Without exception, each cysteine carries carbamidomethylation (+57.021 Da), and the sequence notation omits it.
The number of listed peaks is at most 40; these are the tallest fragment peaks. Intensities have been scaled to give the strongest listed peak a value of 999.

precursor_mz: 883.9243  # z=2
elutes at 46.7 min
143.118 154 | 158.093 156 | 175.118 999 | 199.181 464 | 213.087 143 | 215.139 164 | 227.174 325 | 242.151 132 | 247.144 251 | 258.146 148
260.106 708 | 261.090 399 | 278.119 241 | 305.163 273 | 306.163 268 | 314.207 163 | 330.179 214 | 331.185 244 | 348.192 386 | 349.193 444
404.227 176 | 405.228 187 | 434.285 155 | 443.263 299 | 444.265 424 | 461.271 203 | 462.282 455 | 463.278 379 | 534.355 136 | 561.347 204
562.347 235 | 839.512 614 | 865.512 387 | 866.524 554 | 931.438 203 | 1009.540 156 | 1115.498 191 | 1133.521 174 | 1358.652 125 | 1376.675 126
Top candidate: LIMYSAHDTTVSGLQM, probability 0.85
Elemental formula: C76H123N19O25S2; Calculated monoisotopic mass: 1765.8379 Da; Matched intensity: 25%; Cleavages seen: 5 of 15; Protein's organism: Homo sapiens; Neutral mass: 1765.834 Da; Stretches of unproven order: M3-D8, V11-G13, Q15-M16
Peak annotations:
a2 199.181
b2 227.174
y2-H2O 260.106
y2-NH3 261.090
y2 278.119
b8 931.438
b10-H2O 1115.498
b10 1133.521
b13-H2O 1358.652
b13 1376.675

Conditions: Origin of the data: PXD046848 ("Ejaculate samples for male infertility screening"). The specimen is from Homo sapiens. The study compares the proteome of whole ejaculate with the proteomes of seminal plasma and spermatozoa separated from the same ejaculate. The aim is to judge whether ejaculate can serve as a simple specimen for protein markers of male fertility. Semen came from three healthy normozoospermic fertile donors; each fraction was measured by label-free shotgun proteomics with technical replicate injections. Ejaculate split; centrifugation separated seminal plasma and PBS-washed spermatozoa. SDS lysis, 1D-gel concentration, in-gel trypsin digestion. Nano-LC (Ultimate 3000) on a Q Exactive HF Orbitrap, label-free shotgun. The sample: material: whole ejaculate; clinical group: healthy normozoospermic fertile. The digestion used trypsin. These spectra were measured on Q Exactive HF.